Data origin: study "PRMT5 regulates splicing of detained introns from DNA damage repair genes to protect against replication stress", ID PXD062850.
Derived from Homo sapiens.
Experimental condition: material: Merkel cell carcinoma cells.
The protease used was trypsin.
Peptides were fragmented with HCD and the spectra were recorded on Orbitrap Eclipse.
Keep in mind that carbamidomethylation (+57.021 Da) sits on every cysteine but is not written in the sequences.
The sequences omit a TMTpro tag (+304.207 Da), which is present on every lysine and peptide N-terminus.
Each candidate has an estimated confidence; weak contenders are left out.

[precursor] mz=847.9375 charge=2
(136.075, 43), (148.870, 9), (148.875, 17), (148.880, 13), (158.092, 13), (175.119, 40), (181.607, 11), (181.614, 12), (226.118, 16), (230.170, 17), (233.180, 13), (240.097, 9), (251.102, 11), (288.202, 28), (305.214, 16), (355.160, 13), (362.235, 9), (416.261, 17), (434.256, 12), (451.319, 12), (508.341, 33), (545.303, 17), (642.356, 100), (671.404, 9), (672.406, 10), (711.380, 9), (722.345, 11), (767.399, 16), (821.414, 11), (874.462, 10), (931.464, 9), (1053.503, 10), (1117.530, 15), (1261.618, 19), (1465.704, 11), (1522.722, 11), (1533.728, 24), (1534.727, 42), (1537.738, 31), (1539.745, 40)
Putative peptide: EQCVLSEEQIR (99%)
Formula: C64[13C]7H120N18[15N]2O25S; Theoretical neutral mass: 1693.8630 Da; Mass error: -1.5 ppm; Explained intensity: 25%; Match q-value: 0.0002; Protein's organism: Homo sapiens; Measured neutral mass: 1693.860 Da; Residues whose order the peaks leave open: Q2-C3, L5-E7
Peak annotations: 175.119 y1 | 288.202 y2 | 416.261 y3 | 545.303 y4 | 874.462 y7 | 1261.618 y10 | 434.256 b1 | 722.345 b3 | 821.414 b4 | 158.092 y1-NH3 | 305.214 whole tag